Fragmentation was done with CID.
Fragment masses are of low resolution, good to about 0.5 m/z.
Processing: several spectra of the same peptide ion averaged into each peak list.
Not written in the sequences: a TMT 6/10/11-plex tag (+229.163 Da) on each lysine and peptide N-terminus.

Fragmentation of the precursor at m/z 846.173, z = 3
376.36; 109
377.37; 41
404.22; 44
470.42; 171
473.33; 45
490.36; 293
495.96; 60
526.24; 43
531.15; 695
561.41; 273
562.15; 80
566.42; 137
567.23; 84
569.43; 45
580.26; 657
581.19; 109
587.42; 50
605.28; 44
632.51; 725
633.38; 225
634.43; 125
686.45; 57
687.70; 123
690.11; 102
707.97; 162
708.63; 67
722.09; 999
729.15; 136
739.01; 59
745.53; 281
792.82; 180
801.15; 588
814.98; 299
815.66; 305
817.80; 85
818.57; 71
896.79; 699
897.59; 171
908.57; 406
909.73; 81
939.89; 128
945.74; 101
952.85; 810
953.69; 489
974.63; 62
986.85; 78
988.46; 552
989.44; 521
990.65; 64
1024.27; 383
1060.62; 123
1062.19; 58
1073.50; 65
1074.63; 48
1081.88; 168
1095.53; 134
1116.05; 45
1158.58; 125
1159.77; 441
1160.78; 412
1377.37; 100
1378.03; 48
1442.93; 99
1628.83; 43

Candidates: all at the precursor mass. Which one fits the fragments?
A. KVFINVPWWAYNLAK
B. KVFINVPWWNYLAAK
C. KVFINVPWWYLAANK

C: KVFINVPWWYLAANK.

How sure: firm, 99%
Labelled peaks:
y1: 376.36
y2: 490.36
y3: 561.41
y4: 632.51
y5: 745.53
y6: 908.57
y10^2+: 739.01
b1: 587.42
b2: 686.45
b5: 1060.62
b5^2+: 531.15
b6: 1159.77
b6^2+: 580.26
b8: 1442.93
b8^2+: 722.09
b9^2+: 814.98
b10^2+: 896.79
b11^2+: 952.85
b12^2+: 988.46
b13^2+: 1024.27
y2-17: 473.33
y4 isotope: 633.38
y6 isotope: 909.73